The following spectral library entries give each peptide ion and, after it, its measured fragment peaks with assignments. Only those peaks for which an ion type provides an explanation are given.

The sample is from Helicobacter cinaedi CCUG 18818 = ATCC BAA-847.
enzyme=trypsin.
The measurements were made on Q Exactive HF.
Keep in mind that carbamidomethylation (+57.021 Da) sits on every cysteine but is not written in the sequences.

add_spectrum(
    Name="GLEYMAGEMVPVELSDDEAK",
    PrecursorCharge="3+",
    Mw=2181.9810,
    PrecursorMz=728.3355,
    peakList={102.055: (8, "imm E"), 104.053: (16, "imm M"), 129.102: (12, "y1-H2O"), 130.086: (6, "y1-NH3"), 136.076: (10, "imm Y"), 143.118: (44, "a2"), 147.113: (12, "y1"), 169.133: (64, "VP-CO internal"), 171.113: (26, "b2"), 187.071: (8, "GE internal"), 197.128: (40, "VP internal"), 201.123: (7, "y2-NH3"), 215.138: (6, "LE-CO internal"), 218.150: (21, "y2"), 243.133: (6, "LE internal"), 245.077: (4, "DE internal"), 258.109: (12, "AGE internal"), 265.117: (5, "EY-CO internal"), 293.111: (7, "EY internal"), 300.155: (17, "b3"), 326.171: (33, "PVE internal"), 329.180: (8, "y3-H2O"), 347.192: (9, "y3"), 439.256: (8, "PVEL internal"), 447.137: (6, "SDDE internal"), 462.219: (18, "y4"), 551.766: (22, "y10++"), 560.214: (5, "y5-NH3"), 577.246: (15, "y5"), 594.264: (5, "b5"), 641.313: (5, "PVELSD internal"), 664.278: (51, "y6"), 777.361: (39, "y7"), 833.347: (9, "b8-H2O"), 851.360: (17, "b8"), 906.404: (65, "y8"), 964.385: (5, "b9-H2O"), 982.393: (7, "b9"), 1005.475: (25, "y9"), 1084.509: (7, "y10-H2O"), 1102.526: (100, "y10")}
)
Conf.: 99%

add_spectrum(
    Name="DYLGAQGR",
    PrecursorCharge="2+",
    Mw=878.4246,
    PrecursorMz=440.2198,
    peakList={101.072: (1, "imm Q"), 129.066: (3, "GA internal"), 136.076: (27, "imm Y"), 158.093: (4, "y1-NH3"), 175.118: (13, "y1"), 232.140: (4, "y2"), 251.103: (100, "a2"), 261.089: (3, "b2-H2O"), 279.097: (16, "b2"), 343.172: (4, "y3-NH3"), 360.199: (5, "y3"), 431.239: (10, "y4"), 471.231: (4, "y5-NH3"), 488.257: (87, "y5"), 584.320: (3, "y6-NH3"), 601.341: (50, "y6")}
)
Conf.: 99%

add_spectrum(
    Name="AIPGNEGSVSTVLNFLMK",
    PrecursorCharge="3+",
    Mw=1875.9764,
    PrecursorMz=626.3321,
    peakList={120.081: (21, "imm F"), 129.102: (12, "y1-H2O"), 130.086: (10, "y1-NH3"), 147.113: (21, "y1"), 155.081: (8, "PG internal"), 157.133: (100, "a2"), 185.128: (26, "b2"), 228.134: (14, "LN internal"), 244.091: (5, "NE internal"), 262.118: (10, "NF internal"), 269.124: (23, "PGN internal"), 278.153: (27, "y2"), 375.203: (31, "LNF internal"), 391.238: (17, "y3"), 398.167: (27, "PGNE internal"), 455.188: (10, "PGNEG internal"), 488.288: (5, "LNFL internal"), 538.303: (17, "y4"), 542.219: (33, "PGNEGS internal"), 652.348: (41, "y5"), 765.432: (94, "y6"), 864.500: (26, "y7"), 965.550: (19, "y8"), 1052.575: (27, "y9"), 1295.705: (6, "y12")}
)
Conf.: 99%

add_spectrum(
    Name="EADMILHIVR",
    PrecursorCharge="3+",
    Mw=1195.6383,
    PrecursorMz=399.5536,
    peakList={102.055: (8, "a1"), 104.053: (12, "imm M"), 110.072: (26, "imm H"), 173.092: (14, "a2"), 175.119: (31, "y1"), 183.077: (29, "b2-H2O"), 185.165: (33, "IV-CO internal"), 187.072: (5, "AD internal"), 213.159: (26, "IV internal"), 217.137: (24, "MI-CO internal"), 219.079: (40, "DM-CO internal"), 223.155: (12, "LH-CO internal"), 245.132: (8, "MI internal"), 247.074: (34, "DM internal"), 251.150: (29, "LH internal"), 262.669: (91, "y4++"), 274.186: (18, "y2"), 298.103: (14, "b3-H2O"), 318.112: (6, "ADM internal"), 319.211: (47, "y5++"), 360.158: (9, "DMI internal"), 364.235: (18, "ILH internal"), 375.753: (25, "y6++"), 387.271: (67, "y3"), 441.272: (11, "y7++"), 489.781: (7, "y8-H2O++"), 498.791: (11, "y8++"), 507.307: (8, "y4-NH3"), 524.330: (92, "y4"), 637.414: (100, "y5"), 750.497: (34, "y6")}
)
Conf.: 99%